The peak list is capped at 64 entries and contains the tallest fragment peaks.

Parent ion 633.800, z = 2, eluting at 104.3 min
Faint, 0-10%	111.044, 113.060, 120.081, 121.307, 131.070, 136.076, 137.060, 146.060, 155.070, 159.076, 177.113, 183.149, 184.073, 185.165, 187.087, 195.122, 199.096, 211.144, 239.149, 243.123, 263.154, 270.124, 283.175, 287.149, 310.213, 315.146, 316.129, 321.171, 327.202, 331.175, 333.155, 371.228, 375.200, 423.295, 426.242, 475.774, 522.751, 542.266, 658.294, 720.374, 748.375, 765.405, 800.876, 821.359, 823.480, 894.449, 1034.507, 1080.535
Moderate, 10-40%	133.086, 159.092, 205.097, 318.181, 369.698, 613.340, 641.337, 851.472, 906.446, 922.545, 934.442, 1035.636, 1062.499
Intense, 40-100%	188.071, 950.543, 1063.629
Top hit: GEWERYIQW, high
Mods: none
Matched intensity: 24%
Backbone bonds with an ion: 7 of 8
Protein's organism: Homo sapiens
Measured neutral mass: 1265.585 Da
Stretches of unproven order: G1-E2
Identified fragments: 205.097 y1, 333.155 y2, 765.405 y5, 894.449 y6, 1080.535 y7, 658.294 b5, 821.359 b6, 934.442 b7, 1062.499 b8, 187.087 y1-H2O, 315.146 y2-H2O, 316.129 y2-NH3, 748.375 y5-NH3, 522.751 b8-H2O^2+, 159.076 a2, 906.446 a7, 1034.507 a8, 136.076 Y immonium, 159.092 W immonium

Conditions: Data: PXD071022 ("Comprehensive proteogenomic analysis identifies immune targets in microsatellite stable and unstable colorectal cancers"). The sample material stems from Homo sapiens. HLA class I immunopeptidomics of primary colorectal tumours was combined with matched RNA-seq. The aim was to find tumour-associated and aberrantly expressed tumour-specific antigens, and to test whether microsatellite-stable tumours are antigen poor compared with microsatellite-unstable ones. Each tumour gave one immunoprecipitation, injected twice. Experimental condition: material: primary tumor tissue (sigmoid colon); clinical group: colon adenocarcinoma; extract: HLA class I peptides (W6/32 immunoprecipitation). No protease was used to prepare these peptides. Analysis was carried out on Orbitrap Ascend.